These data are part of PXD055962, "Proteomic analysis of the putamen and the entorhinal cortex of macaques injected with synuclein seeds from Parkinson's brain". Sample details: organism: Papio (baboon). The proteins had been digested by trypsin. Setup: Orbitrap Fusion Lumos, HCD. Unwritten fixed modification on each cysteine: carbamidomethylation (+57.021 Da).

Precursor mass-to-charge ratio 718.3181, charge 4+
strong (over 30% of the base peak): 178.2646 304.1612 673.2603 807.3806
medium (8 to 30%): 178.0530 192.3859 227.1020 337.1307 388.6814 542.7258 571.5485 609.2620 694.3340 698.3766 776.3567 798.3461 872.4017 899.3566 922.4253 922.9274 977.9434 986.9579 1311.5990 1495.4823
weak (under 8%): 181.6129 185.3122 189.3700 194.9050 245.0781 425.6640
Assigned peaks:
304.1612: y2
776.3567: y6
388.6814: y6++
694.3340: y11++
807.3806: y13++
922.4253: y15++
673.2603: b6
337.1307: b6++
899.3566: b8
977.9434: y16-NH3++
609.2620: b6-CH4SO
227.1020: internal EP
245.0781: internal DE
922.9274: y15++ isotope
Best hit: SHATM[+15.9949]EPEQTEPEQREPTPYPDER - 90%
Formula: C119H180N34O47S; Calculated mass: 2869.2461 Da; Error: -1.0 ppm; Protein match: Microtubule associated protein 1A (MAP1A, A0A096NSP2); Observed mass: 2869.243 Da; Stretches of unproven order: S1-E6, P7-E8, T10-E11, P12-E13, Q14-T18, P19-D22, E23-R24